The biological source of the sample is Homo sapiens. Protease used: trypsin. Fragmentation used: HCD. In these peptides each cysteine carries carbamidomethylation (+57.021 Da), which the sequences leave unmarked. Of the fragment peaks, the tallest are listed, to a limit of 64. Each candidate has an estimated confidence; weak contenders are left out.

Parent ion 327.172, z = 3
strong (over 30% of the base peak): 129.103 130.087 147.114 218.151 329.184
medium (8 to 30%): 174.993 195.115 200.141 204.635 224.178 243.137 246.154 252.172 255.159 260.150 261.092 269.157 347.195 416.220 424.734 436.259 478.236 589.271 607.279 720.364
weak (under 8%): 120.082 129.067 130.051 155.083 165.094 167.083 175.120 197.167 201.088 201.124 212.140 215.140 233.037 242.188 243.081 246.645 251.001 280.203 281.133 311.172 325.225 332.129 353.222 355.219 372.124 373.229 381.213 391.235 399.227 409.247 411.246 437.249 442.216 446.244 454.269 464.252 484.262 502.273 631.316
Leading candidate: MKLEMEAK - 99%
Modifications: none
Molecular formula: C41H74N10O13S2
Cleavages seen: 7 of 7
Protein match: Unconventional myosin-VI (MYO6, Q9UM54)
Protein positions: 956-963
Fragment assignments: y1 (147.114) | y2 (218.151) | y3 (347.195) | y4 (478.236) | y5 (607.279) | y6 (720.364) | y7++ (424.734) | b3 (373.229) | b4 (502.273) | y1-H2O (129.103) | y1-NH3 (130.087) | y2-H2O (200.141) | y2-NH3 (201.124) | y3-H2O (329.184) | y3-H2O++ (165.094) | y5-H2O (589.271) | y7-NH3++ (416.220) | b3-H2O (355.219) | b4-H2O (484.262) | internal EA (201.088) | internal LE-CO (215.140) | internal KL (242.188) | internal EM-H2O (243.081) | internal LE (243.137) | internal EM (261.092) | internal MEA (332.129)